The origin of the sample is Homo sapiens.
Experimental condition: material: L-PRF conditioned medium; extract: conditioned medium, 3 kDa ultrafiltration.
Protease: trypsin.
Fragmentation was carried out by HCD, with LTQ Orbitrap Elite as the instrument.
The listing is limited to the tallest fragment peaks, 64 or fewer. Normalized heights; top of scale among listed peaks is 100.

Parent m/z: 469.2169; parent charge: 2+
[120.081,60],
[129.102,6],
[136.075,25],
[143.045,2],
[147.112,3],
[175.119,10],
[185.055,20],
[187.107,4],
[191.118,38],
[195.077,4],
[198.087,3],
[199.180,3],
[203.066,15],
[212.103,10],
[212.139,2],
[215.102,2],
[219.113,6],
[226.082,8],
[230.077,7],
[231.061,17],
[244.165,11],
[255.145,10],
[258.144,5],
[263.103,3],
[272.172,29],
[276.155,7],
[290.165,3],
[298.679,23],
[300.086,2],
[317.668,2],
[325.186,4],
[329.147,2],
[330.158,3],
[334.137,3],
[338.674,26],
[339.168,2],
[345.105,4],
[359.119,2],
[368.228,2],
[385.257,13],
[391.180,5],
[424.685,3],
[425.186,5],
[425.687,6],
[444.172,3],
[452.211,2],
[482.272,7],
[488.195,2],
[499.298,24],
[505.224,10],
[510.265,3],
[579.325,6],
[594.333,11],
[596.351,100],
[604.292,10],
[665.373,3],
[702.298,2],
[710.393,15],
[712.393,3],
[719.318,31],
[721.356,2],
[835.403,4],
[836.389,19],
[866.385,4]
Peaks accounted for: 147.112 -> y1, 276.155 -> y2, 391.180 -> y3, 505.224 -> y4, 604.292 -> y5, 719.318 -> y6, 866.385 -> y7, 219.113 -> b2, 334.137 -> b3, 129.102 -> y1-H2O, 258.144 -> y2-H2O, 488.195 -> y4-NH3, 702.298 -> y6-NH3, 425.186 -> y7-NH3^2, 191.118 -> a2, 329.147 -> DVN internal, 359.119 -> NDE internal, 444.172 -> DVND internal, 120.081 -> immonium F, 425.687 -> y7-NH3^2 isotope
Peptide: AFDVNDEK 0.99
Calculated mass: 936.4189 Da | Intensity explained: 31% | Protein match: Alpha-1-acid glycoprotein 1 (ORM1, P02763) | Taxon: Homo sapiens | Neutral mass: 936.419 Da | Order taken from the database: none